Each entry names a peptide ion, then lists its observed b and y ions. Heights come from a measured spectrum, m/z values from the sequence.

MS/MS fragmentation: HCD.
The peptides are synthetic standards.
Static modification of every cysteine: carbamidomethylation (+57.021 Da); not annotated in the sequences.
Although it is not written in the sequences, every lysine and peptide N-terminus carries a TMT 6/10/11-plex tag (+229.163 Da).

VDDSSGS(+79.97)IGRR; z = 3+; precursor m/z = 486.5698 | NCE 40
175.12/82 y1+
194.62/10 y3++
251.17/17 y4++
329.24/11 b1+
388.24/12 y3+
444.27/38 b2+
559.29/100 b3+
646.32/26 b4+
733.36/8 b5+
1014.44/5 y9+

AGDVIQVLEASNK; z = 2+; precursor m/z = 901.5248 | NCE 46
301.21/12 b1+
358.23/6 b2+
376.28/12 y1+
473.26/100 b3+
490.32/4 y2+
572.32/29 b4+
577.35/5 y3+
648.39/5 y4+
685.41/16 b5+
777.43/3 y5+
813.47/18 b6+
890.51/2 y6+
912.54/4 b7+
1025.62/1 b8+

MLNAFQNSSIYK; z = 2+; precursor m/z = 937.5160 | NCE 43
361.21/100 b1+
376.28/51 y1+
474.29/44 b2+
539.34/43 y2+
588.34/75 b3+
652.42/9 y3+
659.37/45 b4+
739.46/9 y4+
806.44/18 b5+
826.49/9 y5+
934.50/9 b6+
940.53/6 y6+
1048.54/5 b7+
1068.59/3 y7+
1135.58/3 b8+
1215.66/2 y8+
1222.61/3 b9+

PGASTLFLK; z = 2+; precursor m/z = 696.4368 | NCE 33
327.22/3 b1+
376.28/100 y1+
384.24/25 b2+
455.28/48 b3+
489.36/42 y2+
542.31/29 b4+
636.43/52 y3+
643.36/28 b5+
749.51/24 y4+
756.45/39 b6+
850.56/16 y5+
903.51/32 b7+
937.59/27 y6+
1008.63/8 y7+
1016.60/25 b8+
1065.65/10 y8+

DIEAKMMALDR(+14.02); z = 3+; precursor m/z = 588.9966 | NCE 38
189.13/100 y1+
304.16/6 y2+
345.20/29 b1+
417.25/2 y3+
458.28/8 b2+
488.28/6 y4+
508.31/20 b5++
554.31/3 y7++
573.83/20 b6++
587.32/16 b3+
589.83/25 y8++
619.32/7 y5+
639.35/25 b7++
654.35/11 y9++
658.36/5 b4+
674.87/33 b8++
710.90/28 y10++
731.41/16 b9++
750.36/6 y6+
788.93/67 b10++

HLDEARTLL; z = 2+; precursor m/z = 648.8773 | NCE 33
245.19/8 y2+
367.23/58 b1+
476.26/41 b6++
480.31/28 b2+
526.79/20 b7++
573.37/75 y5+
583.33/35 b8++
595.34/100 b3+
702.41/94 y6+
724.38/46 b4+
795.42/11 b5+
817.44/29 y7+
930.53/54 y8+